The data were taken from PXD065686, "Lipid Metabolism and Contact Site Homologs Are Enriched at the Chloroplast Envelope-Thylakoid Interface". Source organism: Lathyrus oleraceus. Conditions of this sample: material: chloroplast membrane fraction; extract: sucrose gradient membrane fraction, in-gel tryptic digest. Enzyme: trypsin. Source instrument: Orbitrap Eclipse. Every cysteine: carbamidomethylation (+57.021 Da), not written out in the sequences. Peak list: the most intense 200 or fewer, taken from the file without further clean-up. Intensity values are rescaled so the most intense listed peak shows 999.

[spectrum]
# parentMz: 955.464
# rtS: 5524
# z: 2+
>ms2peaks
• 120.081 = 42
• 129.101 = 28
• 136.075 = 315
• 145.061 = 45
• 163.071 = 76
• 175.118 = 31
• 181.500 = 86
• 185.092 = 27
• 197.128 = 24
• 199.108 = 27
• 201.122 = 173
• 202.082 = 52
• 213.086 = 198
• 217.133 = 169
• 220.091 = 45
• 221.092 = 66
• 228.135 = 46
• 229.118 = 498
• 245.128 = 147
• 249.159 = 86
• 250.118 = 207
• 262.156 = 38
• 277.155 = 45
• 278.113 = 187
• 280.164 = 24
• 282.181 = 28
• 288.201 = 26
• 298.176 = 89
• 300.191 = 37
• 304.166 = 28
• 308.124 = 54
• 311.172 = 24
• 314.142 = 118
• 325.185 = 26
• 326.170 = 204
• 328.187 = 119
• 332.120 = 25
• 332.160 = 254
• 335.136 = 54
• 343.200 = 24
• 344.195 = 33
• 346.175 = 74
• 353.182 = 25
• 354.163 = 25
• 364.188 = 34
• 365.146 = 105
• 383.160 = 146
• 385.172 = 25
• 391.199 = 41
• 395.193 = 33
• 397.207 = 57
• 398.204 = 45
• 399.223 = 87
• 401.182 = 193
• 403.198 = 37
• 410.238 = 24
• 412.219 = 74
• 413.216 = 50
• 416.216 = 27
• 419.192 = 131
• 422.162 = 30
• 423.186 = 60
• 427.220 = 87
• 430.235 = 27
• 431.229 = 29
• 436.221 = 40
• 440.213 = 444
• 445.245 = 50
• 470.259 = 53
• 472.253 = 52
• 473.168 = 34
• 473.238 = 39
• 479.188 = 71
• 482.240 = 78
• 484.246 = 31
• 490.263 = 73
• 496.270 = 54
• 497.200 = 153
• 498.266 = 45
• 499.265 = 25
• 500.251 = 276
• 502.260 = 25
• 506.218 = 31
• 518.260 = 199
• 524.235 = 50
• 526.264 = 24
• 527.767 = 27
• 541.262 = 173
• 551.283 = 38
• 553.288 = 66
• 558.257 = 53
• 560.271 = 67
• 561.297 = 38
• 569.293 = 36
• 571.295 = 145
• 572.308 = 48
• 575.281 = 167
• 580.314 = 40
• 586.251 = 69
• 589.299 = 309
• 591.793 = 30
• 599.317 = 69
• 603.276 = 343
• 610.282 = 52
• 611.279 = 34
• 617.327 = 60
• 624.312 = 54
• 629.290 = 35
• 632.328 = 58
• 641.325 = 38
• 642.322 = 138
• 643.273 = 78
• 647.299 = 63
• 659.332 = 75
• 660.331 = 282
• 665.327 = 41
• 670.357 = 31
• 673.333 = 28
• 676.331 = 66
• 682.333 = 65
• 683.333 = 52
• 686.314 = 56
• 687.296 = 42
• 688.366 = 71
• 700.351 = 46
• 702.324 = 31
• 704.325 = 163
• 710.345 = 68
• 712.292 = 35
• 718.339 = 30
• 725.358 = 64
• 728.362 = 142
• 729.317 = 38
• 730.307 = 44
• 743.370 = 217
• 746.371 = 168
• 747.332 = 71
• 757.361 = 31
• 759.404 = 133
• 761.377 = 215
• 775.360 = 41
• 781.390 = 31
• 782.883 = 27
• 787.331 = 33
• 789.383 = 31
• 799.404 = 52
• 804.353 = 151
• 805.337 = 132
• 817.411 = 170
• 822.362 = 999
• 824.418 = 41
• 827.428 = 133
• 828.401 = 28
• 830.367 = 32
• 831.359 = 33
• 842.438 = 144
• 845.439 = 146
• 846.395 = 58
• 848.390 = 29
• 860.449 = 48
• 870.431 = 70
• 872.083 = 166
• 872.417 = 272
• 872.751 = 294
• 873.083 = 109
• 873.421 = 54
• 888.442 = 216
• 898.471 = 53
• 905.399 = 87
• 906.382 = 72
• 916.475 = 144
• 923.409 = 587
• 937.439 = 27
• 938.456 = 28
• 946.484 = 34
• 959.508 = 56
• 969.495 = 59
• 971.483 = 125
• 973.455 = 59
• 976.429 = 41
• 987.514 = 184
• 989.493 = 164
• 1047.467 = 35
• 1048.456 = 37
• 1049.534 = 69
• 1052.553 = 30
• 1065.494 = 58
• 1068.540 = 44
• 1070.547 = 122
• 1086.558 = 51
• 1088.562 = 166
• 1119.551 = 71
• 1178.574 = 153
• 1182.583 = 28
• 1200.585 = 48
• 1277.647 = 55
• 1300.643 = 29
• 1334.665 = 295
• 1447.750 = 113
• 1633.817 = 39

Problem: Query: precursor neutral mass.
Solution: Multiplying (m/z − 1.00728) by 2 gives a neutral mass of 1908.913 Da.

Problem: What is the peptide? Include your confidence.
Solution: VEVPFSSVAATPDINYGSG
Confidence: 99%

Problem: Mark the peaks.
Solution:
| m/z | ion |
|---|---|
| 163.071 | y2 |
| 220.091 | y3 |
| 383.160 | y4 |
| 497.200 | y5 |
| 610.282 | y6 |
| 822.362 | y8 |
| 923.409 | y9 |
| 229.118 | b2 |
| 328.187 | b3 |
| 572.308 | b5 |
| 746.371 | b7 |
| 845.439 | b8 |
| 916.475 | b9 |
| 987.514 | b10 |
| 1088.562 | b11 |
| 1300.643 | b13 |
| 145.061 | y2-18 |
| 202.082 | y3-18 |
| 365.146 | y4-18 |
| 479.188 | y5-18 |
| 804.353 | y8-18 |
| 805.337 | y8-17 |
| 905.399 | y9-18 |
| 906.382 | y9-17 |
| 976.429 | y10-18 |
| 1047.467 | y11-18 |
| 1048.456 | y11-17 |
| 641.325 | b6-18 |
| 728.362 | b7-18 |
| 827.428 | b8-18 |
| 898.471 | b9-18 |
| 969.495 | b10-18 |
| 1070.547 | b11-18 |
| 201.122 | a2 |
| 300.191 | a3 |
| 308.124 | internal YGS |
| 326.170 | internal EVP |
| 332.160 | internal PFS |
| 335.136 | internal NYG |
| 343.200 | internal VAAT |
| 344.195 | internal VPF |
| 385.172 | internal ATPD |
| 391.199 | internal INY |
| 419.192 | internal PFSS |
| 427.220 | internal TPDI |
| 431.229 | internal VPFS |
| 440.213 | internal PDIN |
| 473.238 | internal EVPF |
| 518.260 | internal PFSSV |
| 589.299 | internal PFSSVA |
| 603.276 | internal PDINY |
| 120.081 | imm F |
| 136.075 | imm Y |
| 611.279 | y6+i |

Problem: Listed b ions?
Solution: b2, b3, b5, b7, b8, b9, b10, b11 and b13.

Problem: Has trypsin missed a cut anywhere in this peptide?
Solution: It has none.

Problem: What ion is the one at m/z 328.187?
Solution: Peak at m/z 328.187, assigned b3: the first 3 residues (VEV), charge 1+.